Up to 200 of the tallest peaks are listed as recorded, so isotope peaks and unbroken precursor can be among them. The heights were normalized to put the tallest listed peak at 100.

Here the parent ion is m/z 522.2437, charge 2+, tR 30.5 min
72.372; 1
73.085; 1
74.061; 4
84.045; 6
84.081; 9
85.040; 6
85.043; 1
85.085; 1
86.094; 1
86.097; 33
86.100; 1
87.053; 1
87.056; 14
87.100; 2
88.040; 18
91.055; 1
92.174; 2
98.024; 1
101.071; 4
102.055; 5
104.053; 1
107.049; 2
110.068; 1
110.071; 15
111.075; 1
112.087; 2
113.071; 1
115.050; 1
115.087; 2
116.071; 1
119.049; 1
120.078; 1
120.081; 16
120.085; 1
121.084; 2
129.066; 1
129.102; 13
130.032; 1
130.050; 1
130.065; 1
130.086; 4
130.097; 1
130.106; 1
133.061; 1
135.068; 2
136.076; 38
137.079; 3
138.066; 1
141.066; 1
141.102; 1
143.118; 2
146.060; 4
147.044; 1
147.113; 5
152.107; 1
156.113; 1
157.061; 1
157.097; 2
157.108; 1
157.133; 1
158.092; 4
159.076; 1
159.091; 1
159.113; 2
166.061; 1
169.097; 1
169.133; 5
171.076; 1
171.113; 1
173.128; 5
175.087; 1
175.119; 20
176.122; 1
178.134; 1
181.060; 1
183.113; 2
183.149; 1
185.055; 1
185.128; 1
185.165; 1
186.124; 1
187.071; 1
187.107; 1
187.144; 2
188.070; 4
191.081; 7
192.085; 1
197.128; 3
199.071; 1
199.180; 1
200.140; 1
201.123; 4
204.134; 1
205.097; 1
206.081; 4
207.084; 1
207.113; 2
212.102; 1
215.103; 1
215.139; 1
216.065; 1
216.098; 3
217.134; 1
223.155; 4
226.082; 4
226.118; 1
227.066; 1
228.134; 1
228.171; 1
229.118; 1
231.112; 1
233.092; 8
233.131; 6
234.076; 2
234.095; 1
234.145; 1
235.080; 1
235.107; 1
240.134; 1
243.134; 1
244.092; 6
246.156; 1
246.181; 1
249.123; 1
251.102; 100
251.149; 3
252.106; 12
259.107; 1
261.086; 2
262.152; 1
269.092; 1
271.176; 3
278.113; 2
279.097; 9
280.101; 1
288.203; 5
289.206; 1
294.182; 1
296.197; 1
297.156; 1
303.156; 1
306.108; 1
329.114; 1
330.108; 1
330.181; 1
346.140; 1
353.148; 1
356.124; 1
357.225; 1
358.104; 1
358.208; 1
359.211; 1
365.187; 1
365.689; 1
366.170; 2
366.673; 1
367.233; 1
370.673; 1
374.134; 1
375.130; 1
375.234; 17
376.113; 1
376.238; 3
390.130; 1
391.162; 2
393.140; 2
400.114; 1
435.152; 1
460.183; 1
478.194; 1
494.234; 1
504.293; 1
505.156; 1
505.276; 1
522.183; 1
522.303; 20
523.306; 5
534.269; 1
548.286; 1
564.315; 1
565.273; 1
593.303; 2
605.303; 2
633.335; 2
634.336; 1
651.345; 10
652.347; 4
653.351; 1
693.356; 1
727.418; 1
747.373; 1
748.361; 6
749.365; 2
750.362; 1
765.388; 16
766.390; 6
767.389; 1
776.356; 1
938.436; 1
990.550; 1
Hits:
1) DYNEFSLR [very high, 99%]
Molecular formula: C46H66N12O16; Calculated mass: 1042.4720 Da; Bond coverage: 5 of 7; Source protein: Uroporphyrinogen decarboxylase (hemE, B6ENB7); Protein positions: 218-225; Organism: Aliivibrio salmonicida; Residues whose order the peaks leave open: D1-Y2, E4-F5
Fragment ions: y1 +R 175.119, y2 +L 288.203, y3 +S 375.234, y5 +EF 651.345, y6 +N 765.388, b2 +DY 279.097, b3 +N 393.140, y1-H2O 157.108, y1-NH3 158.092, y2-NH3 271.176, y3-H2O 357.225, y3-NH3 358.208, y4-H2O 504.293, y4-NH3 505.276, y5-H2O 633.335, y6-H2O 747.373, y6-NH3 748.361, b2-H2O 261.086, b3-H2O 375.130, b3-NH3 376.113, b4-NH3 505.156, a1 88.040, a2 251.102, int(SL-CO) 173.128, int(SL-H2O) 183.113, int(SL) 201.123, int(FS-CO) 207.113, int(NE-CO) 216.098, int(NE-H2O) 226.082, int(FS) 235.107, int(NE) 244.092, int(YN) 278.113, int(NEF) 391.162, int(NEFS) 478.194, E-H2O immonium 84.045, L/I immonium 86.097, N immonium 87.056, E immonium 102.055, R-NH3 immonium 112.087, F immonium 120.081, Y immonium 136.076, F immonium+i 121.084, Y immonium+i 137.079, y1+i 176.122, a2+i 252.106, b2+i 280.101, y2+i 289.206, y3-NH3+i 359.211, y3+i 376.238, y5-H2O+i 634.336, y5+i 652.347, y5+2i 653.351, y6-NH3+i 749.365, y6-NH3+2i 750.362, y6+i 766.390, y6+2i 767.389

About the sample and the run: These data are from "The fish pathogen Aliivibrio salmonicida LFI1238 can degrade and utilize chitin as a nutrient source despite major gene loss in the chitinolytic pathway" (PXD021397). The sample originates from Aliivibrio salmonicida LFI1238. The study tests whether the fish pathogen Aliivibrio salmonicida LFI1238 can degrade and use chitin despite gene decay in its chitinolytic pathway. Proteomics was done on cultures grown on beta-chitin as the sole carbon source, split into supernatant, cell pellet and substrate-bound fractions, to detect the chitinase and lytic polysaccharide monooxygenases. Sample conditions: strain: LFI1238; medium: minimal medium with 1% beta-chitin as sole carbon source; time: mid-exponential phase. The peptides come from proteins digested with trypsin. The fragmentation method was HCD, and the measurements were made on Q Exactive.